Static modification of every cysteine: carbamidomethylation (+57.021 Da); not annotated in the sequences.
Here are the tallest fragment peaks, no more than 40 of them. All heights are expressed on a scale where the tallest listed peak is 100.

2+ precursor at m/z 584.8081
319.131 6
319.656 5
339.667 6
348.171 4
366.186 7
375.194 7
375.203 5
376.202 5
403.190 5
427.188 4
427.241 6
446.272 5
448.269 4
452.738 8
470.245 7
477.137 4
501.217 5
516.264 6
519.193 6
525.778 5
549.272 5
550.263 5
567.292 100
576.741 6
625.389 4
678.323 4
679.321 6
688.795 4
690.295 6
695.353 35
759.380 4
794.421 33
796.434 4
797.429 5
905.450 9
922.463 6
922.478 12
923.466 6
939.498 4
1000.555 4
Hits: {"FVQVQPSHAR": "very high"}
Mods: none; Calculated monoisotopic mass: 1167.6149 Da; Intensity explained: 62%; Bonds covered: 6 of 9; Observed mass: 1167.602 Da; Order taken from the database: F1-V2, S7-H8, A9-R10
Fragment assignments:
339.667 y6-NH3(2+)
366.186 y3-NH3
375.203 b3
452.738 y8-H2O(2+)
470.245 y4
567.292 y5
678.323 y6-NH3
695.353 y6
794.421 y7
905.450 b8-H2O
922.478 y8
923.466 b8

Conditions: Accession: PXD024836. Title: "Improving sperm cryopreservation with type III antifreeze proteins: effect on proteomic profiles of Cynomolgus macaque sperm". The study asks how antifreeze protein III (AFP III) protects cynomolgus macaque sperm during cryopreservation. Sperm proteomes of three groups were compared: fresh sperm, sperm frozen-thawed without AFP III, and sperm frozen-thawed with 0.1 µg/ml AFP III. The sample: organism: Macaca fascicularis; material: sperm. Digestion: trypsin. These spectra were measured on timsTOF Pro.